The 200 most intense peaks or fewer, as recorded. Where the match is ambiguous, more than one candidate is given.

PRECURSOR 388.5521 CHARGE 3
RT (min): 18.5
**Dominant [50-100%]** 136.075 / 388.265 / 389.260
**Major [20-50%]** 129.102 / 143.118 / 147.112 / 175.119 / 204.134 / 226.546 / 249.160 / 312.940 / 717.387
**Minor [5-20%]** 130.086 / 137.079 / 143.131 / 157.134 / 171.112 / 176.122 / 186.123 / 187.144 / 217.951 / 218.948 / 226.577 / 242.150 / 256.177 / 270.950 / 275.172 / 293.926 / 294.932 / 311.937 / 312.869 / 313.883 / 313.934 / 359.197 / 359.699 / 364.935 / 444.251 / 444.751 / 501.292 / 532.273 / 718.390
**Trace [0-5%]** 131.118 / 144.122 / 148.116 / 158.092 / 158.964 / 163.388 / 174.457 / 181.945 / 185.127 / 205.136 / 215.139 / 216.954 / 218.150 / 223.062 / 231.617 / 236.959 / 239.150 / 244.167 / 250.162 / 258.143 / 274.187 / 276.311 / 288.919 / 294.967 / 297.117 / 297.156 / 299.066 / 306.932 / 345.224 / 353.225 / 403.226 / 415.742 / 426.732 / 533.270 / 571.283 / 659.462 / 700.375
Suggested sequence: YIGLGKEQGAK [almost certain]
Modifications: none | Theoretical neutral mass: 1162.6346 Da | Intensity explained: 36% | Cleavages seen: 8 of 10 | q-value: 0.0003 | Protein: Aldehyde dehydrogenase domain-containing protein (FOMPIDRAFT_1168103, S8DXK2) | Measured neutral mass: 1162.634 Da | Residues the ladder does not order: Y1-I2, G5-K6
Annotation: 129.10 is y1-H2O | 130.09 is y1-NH3 | 136.08 is imm(Y) | 137.08 is imm(Y) iso1 | 147.11 is y1 | 148.12 is y1 iso1 | 218.15 is y2 | 249.16 is a2 | 250.16 is a2 iso1 | 258.14 is y3-NH3 | 275.17 is y3 | 359.20 is y7^2+ | 403.23 is y4 | 415.74 is y8^2+ | 444.25 is y9^2+ | 444.75 is y9^2+ iso1 | 532.27 is y5 | 717.39 is y7 | 718.39 is y7 iso1

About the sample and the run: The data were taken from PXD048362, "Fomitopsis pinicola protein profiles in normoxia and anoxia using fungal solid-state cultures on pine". The sample derives from Fomitopsis pinicola. The enzyme used for digestion was trypsin. Run on Orbitrap Exploris 480.